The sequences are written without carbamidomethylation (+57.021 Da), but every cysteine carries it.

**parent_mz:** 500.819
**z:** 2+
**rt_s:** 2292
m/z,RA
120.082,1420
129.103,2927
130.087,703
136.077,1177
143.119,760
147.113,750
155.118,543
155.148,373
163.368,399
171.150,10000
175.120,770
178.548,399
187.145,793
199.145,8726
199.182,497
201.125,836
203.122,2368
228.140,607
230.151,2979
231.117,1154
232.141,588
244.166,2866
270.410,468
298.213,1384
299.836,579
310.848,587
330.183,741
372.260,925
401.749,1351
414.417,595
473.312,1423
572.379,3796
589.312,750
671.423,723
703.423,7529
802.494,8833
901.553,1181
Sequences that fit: {"VVVMVTKPK": "99%"}
Mods: none | Elemental formula: C46H85N11O11S | Share of listed intensity explained: 83% | Organism: Homo sapiens | Observed mass: 999.623 Da
Peak labels: y1+ (147.113) | y2+ (244.166) | y3+ (372.260) | y4+ (473.312) | y5+ (572.379) | y6+ (703.423) | y7+ (802.494) | y7++ (401.749) | y8+ (901.553) | b2+ (199.145) | b3+ (298.213) | y1-H2O+ (129.103) | y1-NH3+ (130.087) | a2+ (171.150) | VT internal (201.125) | VM-CO internal (203.122) | TK internal (230.151) | VM internal (231.117) | VVM internal (330.183)

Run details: The sample was taken from Homo sapiens. The technique used to fragment the peptides was HCD.